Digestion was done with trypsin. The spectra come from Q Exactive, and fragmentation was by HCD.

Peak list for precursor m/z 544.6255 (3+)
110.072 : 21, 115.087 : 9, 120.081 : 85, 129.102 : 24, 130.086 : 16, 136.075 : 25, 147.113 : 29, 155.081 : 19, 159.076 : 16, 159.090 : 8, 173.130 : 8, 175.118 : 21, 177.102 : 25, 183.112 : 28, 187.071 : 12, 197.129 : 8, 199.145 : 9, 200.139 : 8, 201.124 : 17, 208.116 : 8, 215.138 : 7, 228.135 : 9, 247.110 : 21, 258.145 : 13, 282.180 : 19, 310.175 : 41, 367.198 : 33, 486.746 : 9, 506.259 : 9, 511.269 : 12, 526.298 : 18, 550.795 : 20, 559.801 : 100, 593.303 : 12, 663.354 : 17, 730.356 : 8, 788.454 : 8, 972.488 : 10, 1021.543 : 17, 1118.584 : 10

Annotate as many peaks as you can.
147.113 y1 | 526.298 y4 | 663.354 y5 | 1021.543 y9 | 511.269 y9++ | 1118.584 y10 | 559.801 y10++ | 310.175 b3 | 367.198 b4 | 129.102 y1-H2O | 130.086 y1-NH3 | 258.145 y2-H2O | 550.795 y10-H2O++ | 593.303 b6-H2O | 183.112 a2 | 282.180 a3 | 155.081 int. PG | 197.129 int. TL-H2O | 199.145 int. VV | 215.138 int. TL | 110.072 immonium H | 120.081 immonium F

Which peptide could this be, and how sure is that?
(pyro)-QVVGFPGSTLHHLEK [99%]